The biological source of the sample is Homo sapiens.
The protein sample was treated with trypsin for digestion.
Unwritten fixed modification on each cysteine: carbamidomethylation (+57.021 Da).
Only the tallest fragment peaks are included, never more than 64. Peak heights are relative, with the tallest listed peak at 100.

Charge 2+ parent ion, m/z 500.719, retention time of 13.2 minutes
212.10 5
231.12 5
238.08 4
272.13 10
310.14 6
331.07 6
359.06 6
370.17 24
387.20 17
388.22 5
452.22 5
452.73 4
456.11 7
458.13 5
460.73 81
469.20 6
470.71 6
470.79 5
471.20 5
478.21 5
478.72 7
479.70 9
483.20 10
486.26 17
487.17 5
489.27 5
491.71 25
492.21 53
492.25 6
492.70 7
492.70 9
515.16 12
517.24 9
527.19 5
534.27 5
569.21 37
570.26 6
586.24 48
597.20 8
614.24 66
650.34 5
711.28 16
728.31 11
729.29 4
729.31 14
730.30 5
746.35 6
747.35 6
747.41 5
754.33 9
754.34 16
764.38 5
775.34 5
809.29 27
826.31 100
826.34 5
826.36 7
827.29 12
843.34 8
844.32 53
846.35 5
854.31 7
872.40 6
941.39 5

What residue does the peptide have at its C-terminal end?
Arginine, i.e. R.

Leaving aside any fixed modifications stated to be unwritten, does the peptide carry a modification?
Yes, list phosphorylation on Y3.

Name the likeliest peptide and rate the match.
#1 RDY[Phospho]VPDR, secure

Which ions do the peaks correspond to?
387.20 → y3
486.26 → y4
729.29 → y5
844.32 → y6
272.13 → b2
515.16 → b3
614.24 → b4
711.28 → b5
826.31 → b6
370.17 → y3-NH3
827.29 → y6-NH3
597.20 → b4-NH3
809.29 → b6-NH3
487.17 → a3
586.24 → a4
491.71 → precursor-H2O(2+)
492.21 → precursor-NH3(2+)
458.13 → DY[Phospho]V internal

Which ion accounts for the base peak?
The ion b6 accounts for m/z 826.31: the first 6 residues (RDYVPD), charge 1+.